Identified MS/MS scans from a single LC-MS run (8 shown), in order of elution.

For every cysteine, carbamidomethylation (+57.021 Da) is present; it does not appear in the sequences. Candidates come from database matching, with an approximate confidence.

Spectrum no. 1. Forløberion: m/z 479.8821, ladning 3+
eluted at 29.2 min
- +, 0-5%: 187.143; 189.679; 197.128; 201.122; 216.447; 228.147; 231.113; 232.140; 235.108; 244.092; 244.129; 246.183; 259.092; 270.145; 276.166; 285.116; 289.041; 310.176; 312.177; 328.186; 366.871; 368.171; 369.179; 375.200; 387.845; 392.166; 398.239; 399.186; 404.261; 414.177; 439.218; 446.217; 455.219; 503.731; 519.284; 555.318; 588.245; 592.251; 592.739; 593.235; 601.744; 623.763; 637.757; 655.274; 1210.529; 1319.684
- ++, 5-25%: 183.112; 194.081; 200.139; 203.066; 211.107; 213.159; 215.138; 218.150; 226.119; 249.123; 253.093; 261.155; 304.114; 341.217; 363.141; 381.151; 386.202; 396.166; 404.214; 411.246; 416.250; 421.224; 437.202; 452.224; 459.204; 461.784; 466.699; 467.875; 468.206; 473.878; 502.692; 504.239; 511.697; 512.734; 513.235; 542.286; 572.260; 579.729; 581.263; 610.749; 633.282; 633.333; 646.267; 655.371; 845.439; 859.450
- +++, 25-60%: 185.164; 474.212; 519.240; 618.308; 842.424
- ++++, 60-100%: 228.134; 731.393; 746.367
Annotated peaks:
m/z 218.150: y2 +AK
m/z 416.250: y4 +PT
m/z 285.116: y5 2+ +D[Cation:Ca]
m/z 455.219: y8 2+ +QVI
m/z 512.734: y9 2+ +D
m/z 581.263: y10 2+ +H
m/z 387.845: y10 3+
m/z 414.177: b3 +EFH
m/z 511.697: b8 2+
m/z 610.749: b10 2+ +PT
m/z 646.267: b11 2+ +A
m/z 200.139: y2-H2O
m/z 201.122: y2-NH3
m/z 398.239: y4-H2O
m/z 446.217: y8-H2O 2+
m/z 503.731: y9-H2O 2+
m/z 572.260: y10-H2O 2+
m/z 396.166: b3-H2O
m/z 502.692: b8-H2O 2+
m/z 601.744: b10-H2O 2+
m/z 637.757: b11-NH3 2+
m/z 249.123: a2
m/z 473.878: prec-H2O 3+
m/z 474.212: prec-H2O 3+ isotope
m/z 513.235: y9 2+ isotope
Candidate sequences: {"EFHDQVIDPTAK and a calcium ion in place of two protons (+37.947 Da), position not fixed by the fragments": "90%"}
Observed mass: 1436.624 Da

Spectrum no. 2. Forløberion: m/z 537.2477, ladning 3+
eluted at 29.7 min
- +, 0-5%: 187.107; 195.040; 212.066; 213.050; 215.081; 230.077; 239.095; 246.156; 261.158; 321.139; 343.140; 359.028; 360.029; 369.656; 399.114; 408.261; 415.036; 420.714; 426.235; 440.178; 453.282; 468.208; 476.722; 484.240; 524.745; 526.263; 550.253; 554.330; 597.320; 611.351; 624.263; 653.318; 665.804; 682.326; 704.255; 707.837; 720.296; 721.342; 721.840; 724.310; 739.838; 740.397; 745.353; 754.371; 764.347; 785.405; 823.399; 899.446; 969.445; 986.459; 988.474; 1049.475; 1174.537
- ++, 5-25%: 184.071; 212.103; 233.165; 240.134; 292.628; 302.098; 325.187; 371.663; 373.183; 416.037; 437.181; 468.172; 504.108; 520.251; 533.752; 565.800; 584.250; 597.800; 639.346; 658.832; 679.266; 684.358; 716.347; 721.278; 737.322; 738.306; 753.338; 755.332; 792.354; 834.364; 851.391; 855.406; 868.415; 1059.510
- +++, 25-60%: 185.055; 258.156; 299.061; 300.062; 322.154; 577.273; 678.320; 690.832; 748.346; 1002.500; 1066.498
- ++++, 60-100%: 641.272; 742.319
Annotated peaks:
m/z 322.154: y2 +M[Oxidation]R
m/z 437.181: y3 +D
m/z 584.250: y4 +F
m/z 292.628: y4 2+
m/z 641.272: y5 +G
m/z 321.139: y5 2+
m/z 742.319: y6 +T
m/z 371.663: y6 2+
m/z 855.406: y7 +I
m/z 1066.498: y9 +PN
m/z 533.752: y9 2+
m/z 597.800: y10 2+ +K
m/z 690.832: y12 2+ +GE
m/z 748.346: y13 2+ +N[Deamidated]
m/z 230.077: b2 +NN[Deamidated]
m/z 755.332: b7
m/z 868.415: b8 +I
m/z 258.156: y2-CH4SO
m/z 373.183: y3-CH4SO
m/z 520.251: y4-CH4SO
m/z 577.273: y5-CH4SO
m/z 678.320: y6-CH4SO
m/z 724.310: y6-H2O
m/z 1002.500: y9-CH4SO
m/z 1049.475: y9-NH3
m/z 524.745: y9-H2O 2+
m/z 565.800: y10-CH4SO 2+
m/z 653.318: y11-H2O 2+
m/z 658.832: y12-CH4SO 2+
m/z 682.326: y12-NH3 2+
m/z 716.347: y13-CH4SO 2+
m/z 739.838: y13-NH3 2+
m/z 212.066: b2-H2O
m/z 213.050: b2-NH3
m/z 399.114: b4-NH3
m/z 624.263: b6-NH3
m/z 737.322: b7-H2O
m/z 738.306: b7-NH3
m/z 369.656: b7-NH3 2+
m/z 851.391: b8-NH3
m/z 476.722: b9-NH3 2+
m/z 212.103: internal PN
m/z 302.098: internal N[Deamidated]GE
m/z 325.187: internal PNI
m/z 426.235: internal PNIT
m/z 453.282: internal KPNI
Candidate sequences: {"NN[Deamidated]GEKPNITGFDM[Oxidation]R": "99%"}
Backbone bonds with an ion: 10 of 13 | Observed mass: 1608.721 Da | Order taken from the database: G3-E4, P6-N7, M13-R14

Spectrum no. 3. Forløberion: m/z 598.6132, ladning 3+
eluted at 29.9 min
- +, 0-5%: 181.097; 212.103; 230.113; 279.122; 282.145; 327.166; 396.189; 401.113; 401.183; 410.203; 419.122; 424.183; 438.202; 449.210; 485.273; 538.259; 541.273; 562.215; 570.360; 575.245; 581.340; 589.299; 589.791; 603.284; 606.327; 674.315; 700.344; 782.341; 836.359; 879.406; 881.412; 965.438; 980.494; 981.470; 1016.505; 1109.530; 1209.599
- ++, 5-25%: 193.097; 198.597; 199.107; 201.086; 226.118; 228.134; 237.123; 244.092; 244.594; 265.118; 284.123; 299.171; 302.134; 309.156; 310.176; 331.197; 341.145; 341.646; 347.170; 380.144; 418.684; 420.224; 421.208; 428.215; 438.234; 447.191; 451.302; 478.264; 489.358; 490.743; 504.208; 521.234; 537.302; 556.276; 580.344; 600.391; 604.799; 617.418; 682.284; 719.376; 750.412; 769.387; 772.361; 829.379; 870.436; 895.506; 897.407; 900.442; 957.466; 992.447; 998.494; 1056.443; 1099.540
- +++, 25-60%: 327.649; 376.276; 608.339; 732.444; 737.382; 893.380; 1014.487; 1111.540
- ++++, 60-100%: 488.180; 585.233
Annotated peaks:
m/z 310.176: y2 +YK
m/z 438.234: y3 +Q
m/z 537.302: y4 +V
m/z 608.339: y5 +A
m/z 737.382: y6 +E
m/z 900.442: y7 +Y
m/z 957.466: y8 +G
m/z 1014.487: y9 +G
m/z 1111.540: y10 +P
m/z 556.276: y10 2+
m/z 604.799: y11 2+ +P
m/z 226.118: b2 +PQ
m/z 341.145: b3 +D
m/z 488.180: b4 +M[Oxidation]
m/z 585.233: b5 +P
m/z 682.284: b6 +P
m/z 836.359: b8 +PG
m/z 893.380: b9 +G
m/z 1056.443: b10 +Y
m/z 420.224: y3-H2O
m/z 421.208: y3-NH3
m/z 719.376: y6-H2O
m/z 424.183: b4-CH4SO
m/z 521.234: b5-CH4SO
m/z 772.361: b8-CH4SO
m/z 829.379: b9-CH4SO
m/z 992.447: b10-CH4SO
m/z 201.086: internal EA
m/z 212.103: internal PGG
m/z 228.134: internal VQ
m/z 244.092: internal QD
m/z 299.171: internal AVQ
m/z 309.156: internal PPGG
m/z 428.215: internal EAVQ
m/z 504.208: internal PGGYE
m/z 575.245: internal PGGYEA
Candidate sequences: {"PQDM[Oxidation]PPPGGYEAVQYK isolated at M+1": "99%"}
Backbone bonds with an ion: 13 of 15 | Observed mass: 1792.818 Da (M+1 peak) | Order taken from the database: P1-Q2, Y15-K16

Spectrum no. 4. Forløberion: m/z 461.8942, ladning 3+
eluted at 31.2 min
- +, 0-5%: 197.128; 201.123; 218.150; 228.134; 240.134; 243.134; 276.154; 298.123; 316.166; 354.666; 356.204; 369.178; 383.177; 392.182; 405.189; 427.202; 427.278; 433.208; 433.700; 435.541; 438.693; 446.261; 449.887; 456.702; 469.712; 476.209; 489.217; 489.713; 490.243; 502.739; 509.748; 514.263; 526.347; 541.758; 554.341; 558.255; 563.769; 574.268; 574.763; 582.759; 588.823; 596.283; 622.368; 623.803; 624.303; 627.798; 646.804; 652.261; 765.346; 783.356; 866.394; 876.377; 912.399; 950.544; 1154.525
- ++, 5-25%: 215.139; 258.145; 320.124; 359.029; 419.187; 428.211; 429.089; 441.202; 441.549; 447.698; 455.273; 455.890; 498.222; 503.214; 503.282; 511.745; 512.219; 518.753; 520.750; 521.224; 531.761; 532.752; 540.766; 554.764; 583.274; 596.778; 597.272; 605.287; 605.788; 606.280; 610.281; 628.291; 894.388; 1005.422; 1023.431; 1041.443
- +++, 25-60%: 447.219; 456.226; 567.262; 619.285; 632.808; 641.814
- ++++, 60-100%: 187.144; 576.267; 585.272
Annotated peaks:
m/z 276.154: y2 +EK
m/z 446.261: y4 +GL
m/z 503.282: y5 +G
m/z 783.356: y7 +IE[Cation:Ca]
m/z 392.182: y7 2+
m/z 456.226: y8 2+ +K
m/z 520.750: y9 2+ +E
m/z 585.272: y10 2+ +E
m/z 641.814: y11 2+ +L
m/z 428.211: y11 3+
m/z 215.139: b2 +TL
m/z 441.202: b7 2+
m/z 469.712: b8 2+ +G
m/z 498.222: b9 2+ +G
m/z 554.764: b10 2+ +L
m/z 619.285: b11 2+ +E
m/z 258.145: y2-H2O
m/z 652.261: y6-H2O
m/z 765.346: y7-H2O
m/z 383.177: y7-H2O 2+
m/z 447.219: y8-H2O 2+
m/z 511.745: y9-H2O 2+
m/z 576.267: y10-H2O 2+
m/z 632.808: y11-H2O 2+
m/z 197.128: b2-H2O
m/z 489.217: b9-H2O 2+
m/z 489.713: b9-NH3 2+
m/z 610.281: b11-H2O 2+
m/z 187.144: a2
m/z 455.890: prec-H2O 3+
m/z 228.134: internal GGL
m/z 243.134: internal LE
Candidate sequences: {"TLEEKIEGGLEK, carrying a calcium ion in place of two protons (+37.947 Da) at an undetermined site": "90%"}
Observed mass: 1382.661 Da

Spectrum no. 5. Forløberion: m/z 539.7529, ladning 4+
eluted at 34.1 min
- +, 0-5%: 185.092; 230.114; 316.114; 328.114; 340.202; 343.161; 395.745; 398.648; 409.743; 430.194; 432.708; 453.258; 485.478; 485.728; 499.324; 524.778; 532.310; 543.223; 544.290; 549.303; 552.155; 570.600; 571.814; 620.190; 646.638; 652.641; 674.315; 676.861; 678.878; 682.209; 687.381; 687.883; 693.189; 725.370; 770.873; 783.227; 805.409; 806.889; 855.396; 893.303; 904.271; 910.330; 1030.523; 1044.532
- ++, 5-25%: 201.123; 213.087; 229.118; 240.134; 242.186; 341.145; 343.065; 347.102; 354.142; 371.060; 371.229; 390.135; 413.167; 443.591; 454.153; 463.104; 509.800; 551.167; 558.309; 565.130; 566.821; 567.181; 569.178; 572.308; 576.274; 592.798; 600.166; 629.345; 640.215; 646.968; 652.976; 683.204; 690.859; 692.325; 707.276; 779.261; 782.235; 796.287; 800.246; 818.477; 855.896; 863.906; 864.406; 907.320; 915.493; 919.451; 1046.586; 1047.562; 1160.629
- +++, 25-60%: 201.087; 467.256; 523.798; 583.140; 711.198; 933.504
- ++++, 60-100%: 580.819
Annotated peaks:
m/z 430.194: y4
m/z 569.178: y5 +D[Cation:Al]
m/z 640.215: y6 +A
m/z 800.246: y7 +C
m/z 242.186: b2 +LK
m/z 371.229: b3 +E
m/z 499.324: b4 +K
m/z 818.477: b7 +YGV
m/z 409.743: b7 2+
m/z 933.504: b8 +D
m/z 467.256: b8 2+
m/z 1046.586: b9 +I
m/z 523.798: b9 2+
m/z 1160.629: b10 +N
m/z 580.819: b10 2+
m/z 629.345: b11 2+ +P
m/z 678.878: b12 2+ +V
m/z 863.906: b15 2+ +CAD[Cation:Al]
m/z 576.274: b15 3+
m/z 646.968: b17 3+ +PD
m/z 201.087: y2-NH3
m/z 316.114: y3-NH3
m/z 413.167: y4-NH3
m/z 551.167: y5-H2O
m/z 552.155: y5-NH3
m/z 782.235: y7-H2O
m/z 783.227: y7-NH3
m/z 915.493: b8-H2O
m/z 571.814: b10-H2O 2+
m/z 572.308: b10-NH3 2+
m/z 855.396: b15-NH3 2+
m/z 185.092: internal PD-CO
m/z 201.123: internal DI-CO
m/z 213.087: internal PD
m/z 229.118: internal DI
m/z 341.145: internal PDQ
m/z 343.161: internal DIN
m/z 371.060: internal CAD[Cation:Al]
m/z 549.303: internal KEKY
m/z 567.181: internal PVCAD[Cation:Al]
m/z 855.896: b15-NH3 2+ isotope
m/z 864.406: b15 2+ isotope
Candidate sequences: {"LKEKYGVDINPVCADPDQA with an aluminium ion in place of three protons (+23.958 Da); the site is not settled": "90%"}
Observed mass: 2154.982 Da

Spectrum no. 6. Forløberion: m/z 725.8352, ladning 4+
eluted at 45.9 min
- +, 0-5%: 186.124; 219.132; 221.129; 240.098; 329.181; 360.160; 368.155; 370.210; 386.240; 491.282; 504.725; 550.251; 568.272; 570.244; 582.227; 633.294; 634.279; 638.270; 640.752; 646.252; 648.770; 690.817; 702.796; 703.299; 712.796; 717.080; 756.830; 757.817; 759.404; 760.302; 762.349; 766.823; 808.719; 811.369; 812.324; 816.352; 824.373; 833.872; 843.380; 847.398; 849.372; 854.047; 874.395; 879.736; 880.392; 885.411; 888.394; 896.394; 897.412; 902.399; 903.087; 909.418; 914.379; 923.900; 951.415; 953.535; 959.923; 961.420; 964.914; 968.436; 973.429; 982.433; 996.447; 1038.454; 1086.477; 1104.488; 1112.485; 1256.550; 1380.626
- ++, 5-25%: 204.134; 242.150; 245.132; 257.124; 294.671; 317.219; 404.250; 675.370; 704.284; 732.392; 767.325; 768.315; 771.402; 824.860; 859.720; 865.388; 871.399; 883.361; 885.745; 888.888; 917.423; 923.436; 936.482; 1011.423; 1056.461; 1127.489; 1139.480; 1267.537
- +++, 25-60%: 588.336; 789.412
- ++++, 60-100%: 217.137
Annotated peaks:
m/z 204.134: y2 +GK
m/z 317.219: y3 +L
m/z 404.250: y4 +S
m/z 491.282: y5 +S
m/z 588.336: y6 +P
m/z 294.671: y6 2+
m/z 675.370: y7 +S
m/z 732.392: y8 +G
m/z 789.412: y9 +G
m/z 936.482: y10 +F
m/z 245.132: b2 +ML
m/z 360.160: b3 +D
m/z 704.284: b11 2+
m/z 768.315: b12 2+ +Q
m/z 824.860: b13 2+ +L
m/z 888.888: b14 2+ +Q
m/z 1056.461: b17 2+ +STF
m/z 186.124: y2-H2O
m/z 386.240: y4-H2O
m/z 329.181: y7-H2O 2+
m/z 771.402: y9-H2O
m/z 1104.488: b19-H2O 2+
m/z 217.137: a2
m/z 242.150: internal QL
m/z 257.124: internal QQ
m/z 370.210: internal QQL
Candidate sequences: {"MLDDFDRYAQQQLQSTFGGSPSSLGK, carrying an aluminium ion in place of three protons (+23.958 Da) at an undetermined site": "90%"}
Observed mass: 2899.312 Da

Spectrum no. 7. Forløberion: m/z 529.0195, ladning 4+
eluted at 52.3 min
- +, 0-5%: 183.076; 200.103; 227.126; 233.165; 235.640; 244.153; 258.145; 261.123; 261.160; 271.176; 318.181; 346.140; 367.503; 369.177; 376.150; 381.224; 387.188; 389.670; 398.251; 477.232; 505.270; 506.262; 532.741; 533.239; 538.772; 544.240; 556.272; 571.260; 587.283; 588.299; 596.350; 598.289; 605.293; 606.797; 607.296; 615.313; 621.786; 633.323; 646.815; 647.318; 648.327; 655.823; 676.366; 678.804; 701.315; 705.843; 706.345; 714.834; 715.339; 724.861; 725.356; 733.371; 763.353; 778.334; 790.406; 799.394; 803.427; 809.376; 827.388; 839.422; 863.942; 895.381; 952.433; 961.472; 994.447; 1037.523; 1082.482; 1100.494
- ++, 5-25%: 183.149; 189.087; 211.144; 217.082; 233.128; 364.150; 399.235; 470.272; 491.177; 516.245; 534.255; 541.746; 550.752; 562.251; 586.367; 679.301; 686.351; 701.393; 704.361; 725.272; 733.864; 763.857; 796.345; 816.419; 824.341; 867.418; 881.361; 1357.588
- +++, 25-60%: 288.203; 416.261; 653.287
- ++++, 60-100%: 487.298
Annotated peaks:
m/z 288.203: y2 +LR
m/z 416.261: y3 +Q
m/z 487.298: y4 +A
m/z 244.153: y4 2+
m/z 586.367: y5 +V
m/z 701.393: y6 +D
m/z 1100.494: y9 +PYD[Cation:Al]
m/z 550.752: y9 2+
m/z 607.296: y10 2+ +L
m/z 655.823: y11 2+ +P
m/z 733.864: y13 2+ +GV
m/z 790.406: y14 2+ +L
m/z 863.942: y15 2+ +F
m/z 258.145: b3 +AVS
m/z 387.188: b4 +E
m/z 534.255: b5 +F
m/z 704.361: b7 +LG
m/z 803.427: b8 +V
m/z 271.176: y2-NH3
m/z 398.251: y3-H2O
m/z 399.235: y3-NH3
m/z 470.272: y4-NH3
m/z 235.640: y4-NH3 2+
m/z 1082.482: y9-H2O
m/z 541.746: y9-H2O 2+
m/z 598.289: y10-H2O 2+
m/z 646.815: y11-H2O 2+
m/z 724.861: y13-H2O 2+
m/z 725.356: y13-NH3 2+
m/z 369.177: b4-H2O
m/z 516.245: b5-H2O
m/z 686.351: b7-H2O
m/z 506.262: a5
m/z 676.366: a7
m/z 183.149: internal PL-CO
m/z 189.087: internal SE-CO
m/z 200.103: internal AQ
m/z 211.144: internal PL
m/z 217.082: internal SE
m/z 233.128: internal PY-CO
m/z 233.165: internal FL-CO
m/z 261.123: internal PY
m/z 261.160: internal FL
m/z 318.181: internal FLG
m/z 346.140: internal SEF-H2O
m/z 364.150: internal SEF
m/z 477.232: internal SEFL
m/z 725.272: internal PLPYD[Cation:Al]D
m/z 647.318: y11-H2O 2+ isotope
Candidate sequences: {"AVSEFLGVPLPYDDVAQLR + an aluminium ion in place of three protons (+23.958 Da) (site open)": "90%"}
Observed mass: 2112.049 Da

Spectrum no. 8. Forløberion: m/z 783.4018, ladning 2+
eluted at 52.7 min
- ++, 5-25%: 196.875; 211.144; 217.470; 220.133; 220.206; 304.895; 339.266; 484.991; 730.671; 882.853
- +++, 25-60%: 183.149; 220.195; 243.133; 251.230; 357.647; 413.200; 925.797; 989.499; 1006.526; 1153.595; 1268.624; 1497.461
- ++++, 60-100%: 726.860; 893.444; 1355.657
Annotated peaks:
m/z 893.444: y8
m/z 1006.526: y9 +I
m/z 1153.595: y10 +F
m/z 1268.624: y11 +N[Deamidated]
m/z 1355.657: y12 +S
m/z 726.860: y13 2+ +P
m/z 211.144: b2 +LP
m/z 413.200: b4 +SN[Deamidated]
m/z 989.499: y9-NH3
m/z 183.149: a2
m/z 243.133: internal LE
Candidate sequences: {"LPSN[Deamidated]FITGFLEGRN": "90%"}
Backbone bonds with an ion: 6 of 13 | Observed mass: 1564.789 Da | Order taken from the database: T7-N14

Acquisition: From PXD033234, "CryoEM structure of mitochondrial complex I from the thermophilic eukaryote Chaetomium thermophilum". Sample from Thermochaetoides thermophila. Purified complex I reduced with TCEP, alkylated with IAA, digested on S-Trap, C18 desalted; nanoLC on 50 cm C18 column, 45 min gradient, Orbitrap Fusion Lumos data-dependent HCD. Sample details: material: purified mitochondrial complex I. The protease here was trypsin. Acquired on Orbitrap Fusion Lumos with HCD.